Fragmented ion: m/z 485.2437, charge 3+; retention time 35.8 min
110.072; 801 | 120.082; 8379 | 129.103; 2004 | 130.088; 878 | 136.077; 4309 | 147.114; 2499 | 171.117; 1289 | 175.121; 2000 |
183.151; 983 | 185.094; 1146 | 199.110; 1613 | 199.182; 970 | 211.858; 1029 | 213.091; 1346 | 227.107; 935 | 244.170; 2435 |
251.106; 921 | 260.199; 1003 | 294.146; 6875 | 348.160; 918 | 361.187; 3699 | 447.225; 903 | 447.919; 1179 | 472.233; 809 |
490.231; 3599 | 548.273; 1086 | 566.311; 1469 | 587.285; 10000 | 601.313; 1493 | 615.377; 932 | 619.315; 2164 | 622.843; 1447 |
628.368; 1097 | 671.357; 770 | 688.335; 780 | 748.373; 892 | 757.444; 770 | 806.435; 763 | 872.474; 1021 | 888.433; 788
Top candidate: TPSYVAFTPEGER (99%)
Modified residues: none | Chemical formula: C65H96N16O22 | Mass error: +14.3 ppm | Cleavages seen: 8 of 12 | Organism: Homo sapiens | Neutral mass: 1452.709 Da | Specificity: one end was not made by the enzyme | Order not fixed by the main ion series: T1-P2, S3-V5, G11-E12
Assignments: 120.082 = immonium F, 136.077 = immonium Y, 171.117 = a2+, 175.121 = y1+, 185.094 = PS internal, 199.110 = b2+, 227.107 = PE internal, 251.106 = SY internal, 294.146 = y5++, 348.160 = PSY internal, 361.187 = y3+, 490.231 = y4+, 548.273 = b5+, 587.285 = y5+, 619.315 = b6+, 688.335 = y6+, 748.373 = b7-H2O+, 888.433 = y8-H2O+

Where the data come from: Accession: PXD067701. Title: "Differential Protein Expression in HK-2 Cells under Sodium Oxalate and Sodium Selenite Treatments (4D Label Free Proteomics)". The sample derives from Homo sapiens. Experimental condition: strain: HK-2; material: cells. Proteins were subjected to digestion with trypsin. Measured on Q Exactive (HCD).